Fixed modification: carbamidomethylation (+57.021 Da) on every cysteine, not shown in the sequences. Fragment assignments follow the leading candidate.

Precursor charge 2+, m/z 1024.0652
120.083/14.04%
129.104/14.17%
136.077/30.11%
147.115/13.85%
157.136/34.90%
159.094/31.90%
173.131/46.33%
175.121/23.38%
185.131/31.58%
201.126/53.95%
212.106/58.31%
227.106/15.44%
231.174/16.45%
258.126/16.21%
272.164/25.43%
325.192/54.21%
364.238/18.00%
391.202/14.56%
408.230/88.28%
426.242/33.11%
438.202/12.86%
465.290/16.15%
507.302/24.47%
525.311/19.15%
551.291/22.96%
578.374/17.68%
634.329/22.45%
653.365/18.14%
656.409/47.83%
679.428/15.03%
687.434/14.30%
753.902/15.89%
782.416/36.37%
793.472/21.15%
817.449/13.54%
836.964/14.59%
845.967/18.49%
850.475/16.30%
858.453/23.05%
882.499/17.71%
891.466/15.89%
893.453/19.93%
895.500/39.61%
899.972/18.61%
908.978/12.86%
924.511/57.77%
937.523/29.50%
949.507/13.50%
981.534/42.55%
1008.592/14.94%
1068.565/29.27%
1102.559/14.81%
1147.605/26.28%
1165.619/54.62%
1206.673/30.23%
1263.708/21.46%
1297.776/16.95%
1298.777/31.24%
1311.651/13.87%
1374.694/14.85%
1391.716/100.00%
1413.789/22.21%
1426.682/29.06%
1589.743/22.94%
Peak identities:
231.17 y(2)
656.41 y(6)
882.50 y(8)
364.24 b(3)
465.29 b(4)
578.37 b(5)
679.43 b(6)
793.47 b(7)
924.51 b(8)
981.53 b(9)
1165.62 b(11)
1391.72 b(13)
858.45 b(16)(2+)
908.98 b(17)(2+)
1147.61 b(11)-H2O
1374.69 b(13)-NH3
899.97 b(17)-H2O(2+)
949.51 b(18)-H2O(2+)
325.19 int PNL
426.24 int PNLT
438.20 int PEPN
525.31 int PNLTV
551.29 int PEPNL
Matches:
  ILHTLTNMGPSPEPNLTVL	0.99
Modified residues: none
Chemical formula: C91H151N23O28S
Calculated monoisotopic mass: 2046.0820 Da
Share of listed intensity explained: 39%
Bond coverage: 11 of 18
Neutral mass: 2046.116 Da
Peptide ends: one end was not made by the enzyme

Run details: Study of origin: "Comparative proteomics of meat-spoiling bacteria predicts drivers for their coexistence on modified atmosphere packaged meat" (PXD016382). Recorded for this sample: material: bacterial cells; medium: meat simulation medium; time: exponential growth phase. Proteins were proteolysed with trypsin. For these measurements the instrument was Q Exactive HF-X and fragmentation was done by HCD.